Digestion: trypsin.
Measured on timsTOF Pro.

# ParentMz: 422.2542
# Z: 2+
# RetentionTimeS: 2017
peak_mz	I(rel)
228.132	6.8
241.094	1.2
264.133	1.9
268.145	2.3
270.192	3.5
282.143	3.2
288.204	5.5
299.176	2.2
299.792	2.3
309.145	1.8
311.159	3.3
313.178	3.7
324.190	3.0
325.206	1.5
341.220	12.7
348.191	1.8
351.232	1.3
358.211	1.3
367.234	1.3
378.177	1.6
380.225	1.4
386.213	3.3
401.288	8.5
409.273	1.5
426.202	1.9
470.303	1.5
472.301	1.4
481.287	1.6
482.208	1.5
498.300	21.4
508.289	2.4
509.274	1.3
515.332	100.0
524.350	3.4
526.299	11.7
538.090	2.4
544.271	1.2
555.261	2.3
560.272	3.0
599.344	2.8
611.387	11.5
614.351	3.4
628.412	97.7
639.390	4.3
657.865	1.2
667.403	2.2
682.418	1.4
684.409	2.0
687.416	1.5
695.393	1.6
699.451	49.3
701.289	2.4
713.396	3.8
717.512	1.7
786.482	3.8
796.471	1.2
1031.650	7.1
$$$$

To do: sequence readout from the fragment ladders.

Since the precursor at m/z 422.2542 has charge 2+, its neutral mass is 842.494 Da.

y series, reading in from the C-terminus, initial value water plus a proton (19.018):
y2 288.204: +269.186 = a gap consistent with L/I + R
y3 401.288: +113.084 = L/I
y4 515.332: +114.044 = N
y5 628.412: +113.080 = L/I
y6 699.451: +71.039 = A
y7 786.482: +87.031 = S
Gap between the last y ion and the whole peptide (MH+): 57.02 = G

Putting the steps together: GSALNL[269.186 Da]. This is not a full sequence. Leu and Ile weigh the same, so both are written L.

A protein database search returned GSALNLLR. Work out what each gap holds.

269.186: LR, 269.185 by calculation
Its calculated mass is 842.497 Da, and the precursor gives 842.494.

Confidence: confident
Explained peaks: y4 = 515.332; y5 = 628.412; y6 = 699.451; y4-NH3 = 498.300; internal-LNL = 341.220; y5-NH3 = 611.387; y3 = 401.288; y2 = 288.204; y7 = 786.482; y2-H2O = 270.192; b5-NH3 = 426.202; y6-NH3 = 682.418